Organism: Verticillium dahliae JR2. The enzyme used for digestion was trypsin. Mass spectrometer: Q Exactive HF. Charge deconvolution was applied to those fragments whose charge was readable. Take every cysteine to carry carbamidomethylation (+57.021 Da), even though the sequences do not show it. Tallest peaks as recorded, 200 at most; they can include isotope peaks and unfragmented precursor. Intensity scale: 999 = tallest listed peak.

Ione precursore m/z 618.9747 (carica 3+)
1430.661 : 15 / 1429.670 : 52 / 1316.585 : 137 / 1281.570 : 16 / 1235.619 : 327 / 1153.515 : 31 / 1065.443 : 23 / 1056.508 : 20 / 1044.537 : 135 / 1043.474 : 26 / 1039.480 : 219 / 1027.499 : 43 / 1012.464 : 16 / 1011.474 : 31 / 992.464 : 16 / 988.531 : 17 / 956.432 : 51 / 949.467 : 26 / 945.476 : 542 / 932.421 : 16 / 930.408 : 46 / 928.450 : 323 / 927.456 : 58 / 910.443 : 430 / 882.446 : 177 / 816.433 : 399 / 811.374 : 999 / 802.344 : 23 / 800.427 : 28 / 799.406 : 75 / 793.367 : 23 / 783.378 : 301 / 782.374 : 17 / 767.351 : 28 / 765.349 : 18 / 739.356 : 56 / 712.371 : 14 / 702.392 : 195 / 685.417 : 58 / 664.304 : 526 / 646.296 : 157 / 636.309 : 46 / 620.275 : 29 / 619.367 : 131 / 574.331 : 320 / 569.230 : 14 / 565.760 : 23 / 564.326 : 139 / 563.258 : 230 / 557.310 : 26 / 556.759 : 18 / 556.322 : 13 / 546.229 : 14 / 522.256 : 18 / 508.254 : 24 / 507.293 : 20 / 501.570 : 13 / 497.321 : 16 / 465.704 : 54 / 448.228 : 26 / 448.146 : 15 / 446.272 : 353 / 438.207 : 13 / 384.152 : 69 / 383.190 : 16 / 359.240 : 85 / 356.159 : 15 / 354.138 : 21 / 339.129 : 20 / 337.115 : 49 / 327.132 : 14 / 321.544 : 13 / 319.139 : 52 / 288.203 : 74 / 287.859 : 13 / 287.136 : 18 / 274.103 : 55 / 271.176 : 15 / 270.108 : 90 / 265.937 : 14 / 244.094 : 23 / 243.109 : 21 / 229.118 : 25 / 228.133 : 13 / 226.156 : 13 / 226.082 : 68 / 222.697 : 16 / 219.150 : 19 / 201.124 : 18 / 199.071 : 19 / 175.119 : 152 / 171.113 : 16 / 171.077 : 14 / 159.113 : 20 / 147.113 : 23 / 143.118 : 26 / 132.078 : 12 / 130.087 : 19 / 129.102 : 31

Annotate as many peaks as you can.
175.12 → y1 +R
288.20 → y2 +L
359.24 → y3 +A
446.27 → y4 +S
574.33 → y5 +Q
702.39 → y6 +Q
816.43 → y7 +N
945.48 → y8 +E
1044.54 → y9 +V
448.23 → b4
563.26 → b5 +D
664.30 → b6 +T
811.37 → b7 +F
910.44 → b8 +V
1039.48 → b9 +E
271.18 → y2-NH3
556.32 → y5-H2O
557.31 → y5-NH3
799.41 → y7-NH3
928.45 → y8-NH3
546.23 → b5-NH3
646.30 → b6-H2O
793.37 → b7-H2O
636.31 → a6
783.38 → a7
882.45 → a8
201.12 → int VE-CO
226.08 → int EN-H2O
229.12 → int VE
243.11 → int NQ
244.09 → int EN
287.14 → int QSA

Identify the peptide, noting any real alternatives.
RGYADTFVENQQSALR
Confidence: 99%
Alternative assignments: none